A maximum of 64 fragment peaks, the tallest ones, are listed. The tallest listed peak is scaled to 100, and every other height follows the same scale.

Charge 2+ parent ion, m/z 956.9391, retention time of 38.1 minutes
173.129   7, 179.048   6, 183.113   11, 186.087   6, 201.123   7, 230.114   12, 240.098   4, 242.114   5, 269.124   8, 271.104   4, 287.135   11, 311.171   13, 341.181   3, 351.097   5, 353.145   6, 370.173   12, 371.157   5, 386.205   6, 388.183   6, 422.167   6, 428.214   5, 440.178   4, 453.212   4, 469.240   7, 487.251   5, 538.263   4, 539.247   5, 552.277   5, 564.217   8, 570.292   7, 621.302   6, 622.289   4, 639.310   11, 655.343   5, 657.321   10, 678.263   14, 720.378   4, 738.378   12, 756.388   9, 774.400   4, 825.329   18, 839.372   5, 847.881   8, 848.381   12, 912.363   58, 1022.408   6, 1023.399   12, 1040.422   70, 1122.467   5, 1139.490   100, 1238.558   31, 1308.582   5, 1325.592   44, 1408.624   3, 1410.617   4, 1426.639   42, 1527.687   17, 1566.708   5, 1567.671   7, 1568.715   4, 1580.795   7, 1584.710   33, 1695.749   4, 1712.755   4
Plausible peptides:
#1 VTQGTTSVVQSFNRGD[Carbamidomethyl]C[Carbamidomethyl] | 0.75
Measured neutral mass: 1911.864 Da
Peak identities:
173.129   7 a2, 179.048   6 y1, 183.113   11 b2-H2O, 186.087   6 int. QG, 201.123   7 b2, 230.114   12 int. TQ, 240.098   4 none, 242.114   5 none, 269.124   8 int. TQG-H2O, 271.104   4 none, 287.135   11 int. TQG, 311.171   13 b3-H2O, 341.181   3 none, 351.097   5 y2, 353.145   6 none, 370.173   12 none, 371.157   5 none, 386.205   6 b4, 388.183   6 int. TQGT, 422.167   6 none, 428.214   5 none, 440.178   4 none, 453.212   4 none, 469.240   7 b5-H2O, 487.251   5 b5, 538.263   4 none, 539.247   5 none, 552.277   5 none, 564.217   8 y4, 570.292   7 b6-H2O, 621.302   6 none, 622.289   4 none, 639.310   11 none, 655.343   5 none, 657.321   10 b7-H2O, 678.263   14 y5, 720.378   4 none, 738.378   12 none, 756.388   9 b8-H2O, 774.400   4 b8, 825.329   18 y6, 839.372   5 none, 847.881   8 y15-H2O^2+, 848.381   12 y15-NH3^2+, 912.363   58 y7, 1022.408   6 y8-H2O, 1023.399   12 y8-NH3, 1040.422   70 y8, 1122.467   5 y9-NH3, 1139.490   100 y9, 1238.558   31 y10, 1308.582   5 none, 1325.592   44 y11, 1408.624   3 y12-H2O, 1410.617   4 none, 1426.639   42 y12, 1527.687   17 y13, 1566.708   5 y14-H2O, 1567.671   7 y14-NH3, 1568.715   4 none, 1580.795   7 none, 1584.710   33 y14, 1695.749   4 y15-NH3, 1712.755   4 y15

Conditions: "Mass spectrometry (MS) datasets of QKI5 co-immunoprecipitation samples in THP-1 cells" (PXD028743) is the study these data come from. Organism of origin: Homo sapiens. Sample conditions: strain: THP-1; material: nuclear lysate; treatment: anti-QKI5 immunoprecipitation. Enzyme used for proteolysis: trypsin. Fragmentation: HCD; instrument: Q Exactive.